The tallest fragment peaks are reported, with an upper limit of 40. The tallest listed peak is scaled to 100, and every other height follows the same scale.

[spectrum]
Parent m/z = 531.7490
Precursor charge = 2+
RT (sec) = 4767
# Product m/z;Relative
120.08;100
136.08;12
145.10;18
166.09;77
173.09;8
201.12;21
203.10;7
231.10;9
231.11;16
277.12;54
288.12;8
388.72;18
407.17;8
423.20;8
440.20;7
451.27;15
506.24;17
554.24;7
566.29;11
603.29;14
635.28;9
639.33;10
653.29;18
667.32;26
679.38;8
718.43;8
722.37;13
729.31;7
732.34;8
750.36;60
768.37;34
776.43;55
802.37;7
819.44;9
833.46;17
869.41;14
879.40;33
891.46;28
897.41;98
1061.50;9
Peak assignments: 120.08 [Imm-F]; 166.09 [y1]; 203.10 [internal-TE-CO]; 231.10 [internal-TE]; 277.12 [y2-H2O]; 407.17 [internal-PHGD]; 423.20 [internal-HGDL]; 440.20 [b8-H2O 2+]; 554.24 [b5]; 639.33 [a6]; 667.32 [b6]; 750.36 [b7-H2O]; 768.37 [b7]; 869.41 [a8]; 879.40 [b8-H2O]; 897.41 [b8]
Putative peptide: FPHGDLTEF
Posterior probability: 0.99
Other candidates: none found
Mods: none
Formula: C50H67N11O15
Calculated monoisotopic mass: 1061.4818 Da
Cleavages seen: 4 of 8
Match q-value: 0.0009
From protein: Nischarin (NISCH, Q9Y2I1)
Taxon: Homo sapiens
Residues the ladder does not order: F1-D5
Further peaks fit a co-eluting peptide: TADPLDYRL (2+, m/z 532.27): 173.09 [b2]; 288.12 [b3]; 451.27 [y3]; 566.29 [y4]; 679.38 [y5]; 776.43 [y6]; 891.46 [y7]

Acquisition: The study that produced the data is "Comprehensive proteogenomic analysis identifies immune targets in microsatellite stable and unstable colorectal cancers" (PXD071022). Taxon: Homo sapiens. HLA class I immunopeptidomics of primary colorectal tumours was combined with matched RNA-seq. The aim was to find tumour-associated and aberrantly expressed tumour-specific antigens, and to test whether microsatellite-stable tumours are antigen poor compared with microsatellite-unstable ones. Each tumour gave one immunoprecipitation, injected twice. Sample details: material: primary tumor tissue (large intestine); clinical group: colorectal adenocarcinoma; extract: HLA class I peptides (W6/32 immunoprecipitation). Digestion protocol: none (no protease). Spectra from Orbitrap Ascend.